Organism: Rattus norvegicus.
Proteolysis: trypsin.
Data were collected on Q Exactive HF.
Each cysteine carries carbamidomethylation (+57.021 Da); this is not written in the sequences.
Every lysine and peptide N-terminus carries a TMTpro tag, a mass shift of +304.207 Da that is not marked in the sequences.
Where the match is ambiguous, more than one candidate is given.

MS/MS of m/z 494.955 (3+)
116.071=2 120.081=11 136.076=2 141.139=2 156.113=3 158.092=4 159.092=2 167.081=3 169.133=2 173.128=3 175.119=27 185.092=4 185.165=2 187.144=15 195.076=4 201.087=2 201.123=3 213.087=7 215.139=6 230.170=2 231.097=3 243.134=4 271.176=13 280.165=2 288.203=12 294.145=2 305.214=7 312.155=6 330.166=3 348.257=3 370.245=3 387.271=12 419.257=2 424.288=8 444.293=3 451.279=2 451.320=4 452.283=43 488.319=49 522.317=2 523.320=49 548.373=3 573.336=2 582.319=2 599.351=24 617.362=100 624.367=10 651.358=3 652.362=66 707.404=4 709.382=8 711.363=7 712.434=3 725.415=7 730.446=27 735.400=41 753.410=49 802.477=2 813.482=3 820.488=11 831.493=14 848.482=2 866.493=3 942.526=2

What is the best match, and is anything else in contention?
FAETIETVLR
Reliability: very strong

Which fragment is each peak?
617.362 [y5] | 652.362 [b3] | 753.410 [b4] | 523.320 [b2] | 488.319 [y4] | 452.283 [b1] | 735.400 [b4-H2O] | 175.119 [y1] | 730.446 [y6] | 599.351 [y5-H2O] | 187.144 [int TI-CO] | 831.493 [y7] | 271.176 [y2-NH3] | 387.271 [y3] | 288.203 [y2] | 120.081 [immonium F] | 624.367 [a3] | 424.288 [a1] | 725.415 [a4] | 213.087 [int ET-H2O] | 305.214 [cleaved tag] | 215.139 [int TI] | 312.155 [int ETV-H2O] | 158.092 [y1-NH3] | 243.134 [int IE] | 370.245 [y3-NH3] | 173.128 [int TV-CO] | 712.434 [y6-H2O] | 813.482 [y7-H2O] | 866.493 [b5] | 231.097 [int ET] | 201.123 [int TV] | 330.166 [int ETV] | 848.482 [b5-H2O] | 942.526 [y8-H2O] | 201.087 [int AE]

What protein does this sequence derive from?
Autophagy related 2B (Atg2b, F1MAF8), residues 153 to 162; the same sequence is also encoded elsewhere (other genes: 1).

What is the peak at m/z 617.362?
What appears at m/z 617.362 is y5, namely the last 5 residues (ETVLR), charge 1+.

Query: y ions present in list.
y1, y2, y3, y4, y5, y6 and y7.

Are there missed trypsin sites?
No missed cleavages.